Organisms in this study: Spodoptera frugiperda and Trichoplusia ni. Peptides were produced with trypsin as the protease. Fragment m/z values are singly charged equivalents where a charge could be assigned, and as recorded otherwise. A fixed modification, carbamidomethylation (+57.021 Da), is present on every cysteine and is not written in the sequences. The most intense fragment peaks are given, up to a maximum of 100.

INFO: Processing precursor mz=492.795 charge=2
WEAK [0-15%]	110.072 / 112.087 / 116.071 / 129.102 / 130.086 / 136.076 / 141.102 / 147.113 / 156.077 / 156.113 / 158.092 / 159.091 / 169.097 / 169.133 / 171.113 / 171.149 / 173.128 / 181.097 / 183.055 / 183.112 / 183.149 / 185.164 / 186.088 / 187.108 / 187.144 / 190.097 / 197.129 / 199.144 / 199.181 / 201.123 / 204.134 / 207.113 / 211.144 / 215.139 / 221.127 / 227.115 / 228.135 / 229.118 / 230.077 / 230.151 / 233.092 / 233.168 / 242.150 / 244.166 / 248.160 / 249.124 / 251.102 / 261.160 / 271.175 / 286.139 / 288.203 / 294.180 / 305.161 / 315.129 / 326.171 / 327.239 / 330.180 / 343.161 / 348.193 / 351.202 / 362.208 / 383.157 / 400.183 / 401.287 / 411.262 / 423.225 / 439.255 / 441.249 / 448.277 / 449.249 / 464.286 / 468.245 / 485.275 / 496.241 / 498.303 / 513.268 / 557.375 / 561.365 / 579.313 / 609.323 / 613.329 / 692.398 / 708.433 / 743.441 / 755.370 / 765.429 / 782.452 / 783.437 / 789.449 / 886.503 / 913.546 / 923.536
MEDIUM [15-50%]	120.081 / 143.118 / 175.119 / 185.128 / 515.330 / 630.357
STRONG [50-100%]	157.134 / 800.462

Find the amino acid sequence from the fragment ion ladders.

In neutral form, the 2+ precursor at m/z 492.795 has a mass of 983.575 Da.

From a start of water plus a proton (19.018), the y ions read from the C-terminal end:
y1 175.119: +156.101 = R
y2 288.203: +113.084 = L/I
y3 401.287: +113.084 = L/I
y4 515.330: +114.043 = N
y5 630.357: +115.027 = D
y6 743.441: +113.084 = L/I
y7 800.462: +57.021 = G
y8 913.546: +113.084 = L/I
Delta (MH+ - last y): 71.04 = A

b ladder, read from the N-terminal end, beginning with a proton (1.007):
b2 185.128: +184.121 = a mass that would fit A + L/I
b3 242.150: +57.022 = G

We match the spectrum to ALGIDNLLR, calculated mass 983.576 Da. Caveat: nothing in these steps tells L from I.

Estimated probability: 0.99
Peak annotations: Imm-R-NH3 112.087 | int LG-CO 143.118 | a2 157.134 | y1-NH3 158.092 | int LG 171.113 | y1 175.119 | b2 185.128 | int ID-CO 201.123 | int NL 228.135 | int ID 229.118 | int DN 230.077 | b3 242.150 | y2-NH3 271.175 | int GID 286.139 | y2 288.203 | int IDN 343.161 | int GIDN 400.183 | y3 401.287 | y4-NH3 498.303 | y4 515.330 | y5-NH3 613.329 | y5 630.357 | y6 743.441 | y7-H2O 782.452 | y7-NH3 783.437 | y7 800.462 | y8 913.546